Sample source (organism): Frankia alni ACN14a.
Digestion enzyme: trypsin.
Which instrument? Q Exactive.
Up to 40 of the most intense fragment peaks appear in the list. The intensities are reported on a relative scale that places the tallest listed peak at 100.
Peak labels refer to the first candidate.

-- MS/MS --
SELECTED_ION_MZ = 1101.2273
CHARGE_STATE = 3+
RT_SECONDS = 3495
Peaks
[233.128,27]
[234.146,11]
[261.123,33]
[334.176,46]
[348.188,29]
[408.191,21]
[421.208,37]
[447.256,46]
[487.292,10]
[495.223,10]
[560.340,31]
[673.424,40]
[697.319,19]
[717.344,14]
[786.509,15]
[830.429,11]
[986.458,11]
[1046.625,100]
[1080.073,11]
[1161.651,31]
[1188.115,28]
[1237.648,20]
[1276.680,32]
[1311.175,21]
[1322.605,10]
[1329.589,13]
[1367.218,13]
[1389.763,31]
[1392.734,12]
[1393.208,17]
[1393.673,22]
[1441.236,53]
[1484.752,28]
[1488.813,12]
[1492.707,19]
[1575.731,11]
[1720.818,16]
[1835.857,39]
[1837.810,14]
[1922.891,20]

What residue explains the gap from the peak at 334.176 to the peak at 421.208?
Peak-to-peak difference 87.032; matches serine (S), residue mass 87.032.

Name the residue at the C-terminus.
It is lysine (K).

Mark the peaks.
234.15 y2; 348.19 y3; 447.26 y4; 560.34 y5; 673.42 y6; 786.51 y7; 1046.63 y9; 1161.65 y10; 1276.68 y11; 1389.76 y12; 1080.07 y19^2; 1188.12 y21^2; 1237.65 y22^2; 1311.18 y23^2; 1441.24 y25^2; 1484.75 y26^2; 334.18 b3; 421.21 b4; 1329.59 b12; 233.13 PY-28 internal; 261.12 PY internal; 408.19 PYF internal; 487.29 PYIL internal; 495.22 SPYF internal

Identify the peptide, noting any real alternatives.
GYISPYFVTDADRQEAVLDDPYILIVNSK
Confidence in the match: 99%

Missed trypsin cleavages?
Total missed: 1 (after R13).